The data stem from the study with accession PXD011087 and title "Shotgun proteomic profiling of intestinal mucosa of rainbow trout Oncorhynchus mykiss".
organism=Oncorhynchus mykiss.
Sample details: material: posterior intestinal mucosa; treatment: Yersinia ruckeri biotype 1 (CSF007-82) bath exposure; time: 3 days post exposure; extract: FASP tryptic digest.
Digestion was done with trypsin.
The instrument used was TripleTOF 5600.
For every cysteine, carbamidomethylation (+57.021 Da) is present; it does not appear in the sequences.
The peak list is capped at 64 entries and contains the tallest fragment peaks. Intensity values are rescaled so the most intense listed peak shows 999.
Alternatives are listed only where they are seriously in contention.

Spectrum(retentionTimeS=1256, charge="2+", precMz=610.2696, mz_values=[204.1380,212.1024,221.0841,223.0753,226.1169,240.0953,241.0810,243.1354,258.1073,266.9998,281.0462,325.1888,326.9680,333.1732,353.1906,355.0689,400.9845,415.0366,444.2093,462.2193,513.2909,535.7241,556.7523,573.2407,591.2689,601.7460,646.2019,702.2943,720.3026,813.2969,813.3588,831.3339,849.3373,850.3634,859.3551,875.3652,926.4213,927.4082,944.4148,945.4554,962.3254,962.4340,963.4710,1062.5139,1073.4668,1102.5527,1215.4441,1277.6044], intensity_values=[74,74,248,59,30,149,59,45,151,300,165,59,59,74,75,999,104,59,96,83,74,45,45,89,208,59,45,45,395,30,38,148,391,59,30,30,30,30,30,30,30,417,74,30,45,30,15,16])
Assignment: EQLEEEEEGK (very strong)
Theoretical neutral mass: 1218.5252 Da; Error: -0.4 ppm; Explained intensity: 47%; Bond coverage: 7 of 9; Observed mass: 1218.525 Da; Order taken from the database: E1-Q2, G9-K10
Annotated peaks: 204.1380 -> y2, 240.0953 -> b2-H2O, 241.0810 -> b2-NH3, 243.1354 -> int(LE), 258.1073 -> b2, 333.1732 -> y3, 444.2093 -> y4-H2O, 462.2193 -> y4, 573.2407 -> y5-H2O, 591.2689 -> y5, 601.7460 -> p-NH3++, 702.2943 -> y6-H2O, 720.3026 -> y6, 831.3339 -> y7-H2O, 849.3373 -> y7, 944.4148 -> y8-H2O, 962.4340 -> y8, 1073.4668 -> y9-NH3